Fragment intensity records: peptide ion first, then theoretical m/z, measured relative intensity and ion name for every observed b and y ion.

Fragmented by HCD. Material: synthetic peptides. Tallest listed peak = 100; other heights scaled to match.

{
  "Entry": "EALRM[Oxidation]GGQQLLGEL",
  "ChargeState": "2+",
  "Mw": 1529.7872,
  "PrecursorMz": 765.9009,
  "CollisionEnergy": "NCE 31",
  "peaks": [[132.102,13.0,"y1"],[201.087,7.0,"b2"],[261.145,9.0,"y2"],[318.166,15.0,"y3"],[430.208,11.0,"b8(2+)"],[431.250,16.0,"y4"],[470.272,9.0,"b4"],[494.237,100.0,"b9(2+)"],[544.334,5.0,"y5"],[550.779,69.0,"b10(2+)"],[607.322,9.0,"b11(2+)"],[617.308,5.0,"b5"],[635.832,8.0,"b12(2+)"],[674.329,8.0,"b6"],[700.354,4.0,"b13(2+)"],[731.350,6.0,"b7"],[859.409,20.0,"b8"],[987.468,39.0,"b9"],[1100.552,50.0,"b10"],[1213.636,26.0,"b11"],[1217.631,3.0,"y11"],[1270.657,12.0,"b12"],[1399.700,2.0,"b13"]]
}

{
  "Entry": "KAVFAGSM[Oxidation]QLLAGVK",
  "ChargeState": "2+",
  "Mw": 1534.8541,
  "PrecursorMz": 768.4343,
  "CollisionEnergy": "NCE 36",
  "peaks": [[147.113,83.4,"y1"],[200.139,40.5,"b2"],[246.181,16.7,"y2"],[299.208,81.0,"b3"],[303.203,64.3,"y3"],[374.240,100.0,"y4"],[446.276,42.9,"b4"],[468.734,4.8,"b9(2+)"],[487.324,61.9,"y5"],[517.313,33.3,"b5"],[525.276,4.8,"b10(2+)"],[574.335,7.1,"b6"],[600.408,35.7,"y6"],[617.337,4.8,"b12(2+)"],[661.367,7.1,"b7"],[728.466,26.2,"y7"],[808.402,7.1,"b8"],[936.461,33.3,"b9"],[962.534,9.5,"y9"],[1019.555,47.6,"y10"],[1049.545,21.4,"b10"],[1090.593,40.5,"y11"],[1237.661,23.8,"y12"],[1290.688,7.1,"b13"]]
}

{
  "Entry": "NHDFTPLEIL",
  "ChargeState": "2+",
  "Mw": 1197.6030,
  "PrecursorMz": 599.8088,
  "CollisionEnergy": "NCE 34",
  "peaks": [[132.102,21.0,"y1"],[245.186,48.0,"y2"],[252.109,34.0,"b2"],[308.130,4.0,"b5(2+)"],[356.656,23.0,"b6(2+)"],[367.136,26.0,"b3"],[374.229,1.0,"y3"],[413.198,3.0,"b7(2+)"],[477.719,4.0,"b8(2+)"],[514.204,29.0,"b4"],[584.365,2.0,"y5"],[615.252,100.0,"b5"],[712.305,3.0,"b6"],[825.389,34.0,"b7"],[954.432,64.0,"b8"],[1067.516,3.0,"b9"]]
}

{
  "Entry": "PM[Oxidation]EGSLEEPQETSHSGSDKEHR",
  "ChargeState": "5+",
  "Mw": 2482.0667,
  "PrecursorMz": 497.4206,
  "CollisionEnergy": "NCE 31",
  "peaks": [[175.119,24.0,"y1"],[245.095,25.0,"b2"],[285.161,6.0,"y4(2+)"],[312.178,35.0,"y2"],[342.675,3.0,"y5(2+)"],[351.500,3.0,"y9(3+)"],[374.138,23.0,"b3"],[380.511,3.0,"y10(3+)"],[386.191,5.0,"y6(2+)"],[414.194,6.0,"y11(3+)"],[414.702,5.0,"y7(2+)"],[431.159,20.0,"b4"],[441.220,13.0,"y3"],[457.208,5.0,"y12(3+)"],[458.218,31.0,"y8(2+)"],[499.894,3.0,"y13(3+)"],[518.192,42.0,"b5"],[526.747,17.0,"y9(2+)"],[532.245,100.0,"y14(3+)"],[569.315,10.0,"y4"],[570.263,17.0,"y10(2+)"],[620.787,25.0,"y11(2+)"],[631.276,26.0,"b6"],[684.342,4.0,"y5"],[685.308,52.0,"y12(2+)"],[749.337,23.0,"y13(2+)"],[760.318,23.0,"b7"],[771.374,5.0,"y6"],[797.864,10.0,"y14(2+)"],[828.396,18.0,"y7"],[889.361,4.0,"b8"],[915.428,21.0,"y8"],[1052.487,3.0,"y9"],[1139.519,2.0,"y10"]]
}

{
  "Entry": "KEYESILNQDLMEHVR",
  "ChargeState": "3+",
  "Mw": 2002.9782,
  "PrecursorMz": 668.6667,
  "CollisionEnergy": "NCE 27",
  "peaks": [[175.119,28.6,"y1"],[206.127,9.1,"y3(2+)"],[258.145,7.8,"b2"],[270.648,5.2,"y4(2+)"],[274.187,15.6,"y2"],[336.168,13.0,"y5(2+)"],[392.710,20.8,"y6(2+)"],[411.246,28.6,"y3"],[421.208,7.8,"b3"],[450.224,6.5,"y7(2+)"],[489.251,5.2,"b8(2+)"],[514.253,14.3,"y8(2+)"],[540.289,46.8,"y4"],[550.251,10.4,"b4"],[553.280,6.5,"b9(2+)"],[571.275,23.4,"y9(2+)"],[610.793,9.1,"b10(2+)"],[627.817,19.5,"y10(2+)"],[637.283,15.6,"b5"],[671.329,100.0,"y5"],[684.359,6.5,"y11(2+)"],[727.875,13.0,"y12(2+)"],[732.856,3.9,"b12(2+)"],[750.367,63.6,"b6"],[784.413,52.0,"y6"],[792.396,9.1,"y13(2+)"],[863.451,40.3,"b7"],[865.906,11.7,"b14(2+)"],[873.928,27.3,"y14(2+)"],[899.440,57.1,"y7"],[938.449,24.7,"y15(2+)"],[977.494,10.4,"b8"],[1027.499,20.8,"y8"],[1141.542,19.5,"y9"],[1220.579,11.7,"b10"],[1254.626,6.5,"y10"],[1333.663,3.9,"b11"]]
}

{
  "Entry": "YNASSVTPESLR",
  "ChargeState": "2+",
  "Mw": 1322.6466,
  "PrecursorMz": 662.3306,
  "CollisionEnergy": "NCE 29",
  "peaks": [[175.119,7.0,"y1"],[278.114,100.0,"b2"],[288.203,2.0,"y2"],[349.151,32.0,"b3"],[375.235,9.0,"y3"],[436.183,6.0,"b4"],[523.215,2.0,"b5"],[601.330,75.0,"y5"],[702.378,89.0,"y6"],[723.331,3.0,"b7"],[801.446,47.0,"y7"],[888.479,75.0,"y8"],[975.511,94.0,"y9"],[1046.548,86.0,"y10"],[1160.591,9.0,"y11"]]
}

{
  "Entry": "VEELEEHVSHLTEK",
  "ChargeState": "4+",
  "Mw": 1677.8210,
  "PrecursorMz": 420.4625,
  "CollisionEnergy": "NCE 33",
  "peaks": [[147.113,95.0,"y1"],[229.118,60.0,"b2"],[245.647,3.0,"y4(2+)"],[276.155,39.0,"y2"],[314.177,17.0,"y5(2+)"],[317.507,5.0,"y8(3+)"],[357.693,24.0,"y6(2+)"],[360.521,3.0,"y9(3+)"],[377.203,92.0,"y3"],[403.535,5.0,"y10(3+)"],[407.227,16.0,"y7(2+)"],[441.230,19.0,"y11(3+)"],[475.756,100.0,"y8(2+)"],[490.287,54.0,"y4"],[540.278,49.0,"y9(2+)"],[604.799,63.0,"y10(2+)"],[627.346,27.0,"y5"],[661.341,49.0,"y11(2+)"],[714.378,87.0,"y6"],[725.862,5.0,"y12(2+)"],[813.446,48.0,"y7"],[866.389,1.0,"b7"],[950.505,12.0,"y8"],[1079.548,5.0,"y9"]]
}

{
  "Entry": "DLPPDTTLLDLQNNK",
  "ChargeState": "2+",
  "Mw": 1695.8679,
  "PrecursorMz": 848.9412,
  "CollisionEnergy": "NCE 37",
  "peaks": [[147.113,20.0,"y1"],[229.118,25.0,"b2"],[261.156,37.0,"y2"],[326.171,4.0,"b3"],[375.199,43.0,"y3"],[503.257,20.0,"y4"],[616.341,46.0,"y5"],[686.359,9.0,"y12(2+)"],[731.368,36.0,"y6"],[734.886,58.0,"y13(2+)"],[740.346,4.0,"b7"],[844.452,34.0,"y7"],[853.430,100.0,"b8"],[957.536,19.0,"y8"],[966.514,11.0,"b9"],[1058.584,14.0,"y9"],[1159.632,14.0,"y10"],[1274.659,13.0,"y11"],[1322.684,2.0,"b12"],[1371.711,26.0,"y12"],[1468.764,4.0,"y13"]]
}

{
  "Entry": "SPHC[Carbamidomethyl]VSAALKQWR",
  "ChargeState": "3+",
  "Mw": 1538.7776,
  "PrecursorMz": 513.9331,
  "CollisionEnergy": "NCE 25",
  "peaks": [[185.092,25.0,"b2"],[309.180,12.5,"y4(2+)"],[489.257,37.5,"y3"],[529.809,25.0,"y9(2+)"],[609.824,87.5,"y10(2+)"],[617.352,37.5,"y4"],[678.354,100.0,"y11(2+)"]]
}

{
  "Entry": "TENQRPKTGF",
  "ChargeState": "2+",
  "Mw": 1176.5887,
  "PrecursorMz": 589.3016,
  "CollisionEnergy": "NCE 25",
  "peaks": [[166.086,13.0,"y1"],[223.108,10.0,"y2"],[231.098,46.0,"b2"],[324.155,28.0,"y3"],[345.140,6.0,"b3"],[427.728,13.0,"b7(2+)"],[452.250,3.0,"y4"],[473.199,8.0,"b4"],[474.257,100.0,"y8(2+)"],[478.251,89.0,"b8(2+)"],[506.762,46.0,"b9(2+)"],[538.778,28.0,"y9(2+)"],[549.303,48.0,"y5"],[629.300,49.0,"b5"],[705.404,19.0,"y6"],[726.353,4.0,"b6"],[833.463,21.0,"y7"],[854.448,56.0,"b7"],[947.506,68.0,"y8"],[955.496,7.0,"b8"]]
}

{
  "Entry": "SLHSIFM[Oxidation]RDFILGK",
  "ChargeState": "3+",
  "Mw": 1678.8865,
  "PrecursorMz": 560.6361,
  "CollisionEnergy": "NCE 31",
  "peaks": [[147.113,56.1,"y1"],[201.123,34.1,"b2"],[204.134,78.0,"y2"],[317.218,36.6,"y3"],[338.182,56.1,"b3"],[425.214,14.6,"b4"],[430.302,4.9,"y4"],[498.271,4.9,"y8(2+)"],[538.298,4.9,"b5"],[552.269,24.4,"b9(2+)"],[571.805,14.6,"y9(2+)"],[577.371,12.2,"y5"],[625.803,53.6,"b10(2+)"],[628.347,17.1,"y10(2+)"],[671.863,100.0,"y11(2+)"],[682.345,29.3,"b11(2+)"],[738.887,7.3,"b12(2+)"],[740.392,78.0,"y12(2+)"],[767.398,12.2,"b13(2+)"],[1142.603,4.9,"y9"],[1250.599,4.9,"b10"]]
}

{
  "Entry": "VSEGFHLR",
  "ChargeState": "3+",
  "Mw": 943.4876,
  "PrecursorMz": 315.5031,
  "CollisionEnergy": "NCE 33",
  "peaks": [[175.119,96.0,"y1"],[187.108,4.0,"b2"],[213.135,46.0,"y3(2+)"],[286.669,9.0,"y4(2+)"],[288.203,79.0,"y2"],[315.180,13.0,"y5(2+)"],[425.262,69.0,"y3"],[572.330,19.0,"y4"],[629.352,100.0,"y5"],[758.394,9.0,"y6"]]
}

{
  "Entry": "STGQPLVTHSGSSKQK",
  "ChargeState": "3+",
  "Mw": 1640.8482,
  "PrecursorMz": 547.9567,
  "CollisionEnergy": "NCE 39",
  "peaks": [[147.113,29.0,"y1"],[189.087,100.0,"b2"],[275.171,17.0,"y2"],[374.167,6.0,"b4"],[403.266,4.0,"y3"],[429.725,18.0,"y8(2+)"],[480.249,22.0,"y9(2+)"],[490.298,6.0,"y4"],[529.783,26.0,"y10(2+)"],[577.330,14.0,"y5"],[586.325,13.0,"y11(2+)"],[634.352,28.0,"y6"],[634.852,92.0,"y12(2+)"],[721.384,73.0,"y7"],[727.392,5.0,"y14(2+)"],[748.379,4.0,"b15(2+)"],[858.443,50.0,"y8"],[959.490,77.0,"y9"],[1058.559,36.0,"y10"],[1171.643,7.0,"y11"],[1268.696,20.0,"y12"]]
}